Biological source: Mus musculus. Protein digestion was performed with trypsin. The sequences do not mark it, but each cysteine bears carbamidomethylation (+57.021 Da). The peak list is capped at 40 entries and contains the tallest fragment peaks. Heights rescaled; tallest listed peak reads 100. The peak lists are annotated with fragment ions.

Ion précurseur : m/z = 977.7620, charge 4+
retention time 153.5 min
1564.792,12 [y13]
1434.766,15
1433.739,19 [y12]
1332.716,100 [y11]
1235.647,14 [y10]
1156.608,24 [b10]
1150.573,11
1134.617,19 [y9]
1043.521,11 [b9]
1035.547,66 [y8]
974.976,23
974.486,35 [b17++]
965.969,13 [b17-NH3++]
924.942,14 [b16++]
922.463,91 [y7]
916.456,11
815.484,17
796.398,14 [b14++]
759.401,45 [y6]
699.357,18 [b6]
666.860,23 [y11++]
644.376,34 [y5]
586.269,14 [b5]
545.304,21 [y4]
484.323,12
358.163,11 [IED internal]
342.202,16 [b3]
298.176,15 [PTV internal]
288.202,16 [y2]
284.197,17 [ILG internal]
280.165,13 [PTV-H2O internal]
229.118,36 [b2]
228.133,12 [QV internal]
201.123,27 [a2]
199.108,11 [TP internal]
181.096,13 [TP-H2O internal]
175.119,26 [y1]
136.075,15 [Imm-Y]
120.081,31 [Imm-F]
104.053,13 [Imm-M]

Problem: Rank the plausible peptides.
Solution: DLIEDLKSELSSNFEQVILGLMTPTVLYDVQELR (prob. 99%)

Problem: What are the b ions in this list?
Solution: b2, b3, b5, b6, b9, b10, b14, b16 and b17.

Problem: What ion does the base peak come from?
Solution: m/z 1332.716: y11, the last 11 residues (PTVLYDVQELR), charge 1+.

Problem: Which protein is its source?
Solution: Annexin A4 (Anxa4, P97429), residues 63 to 96.

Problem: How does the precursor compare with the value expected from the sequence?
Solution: The m/z calculates to 977.7617, so the error is +0.3 ppm.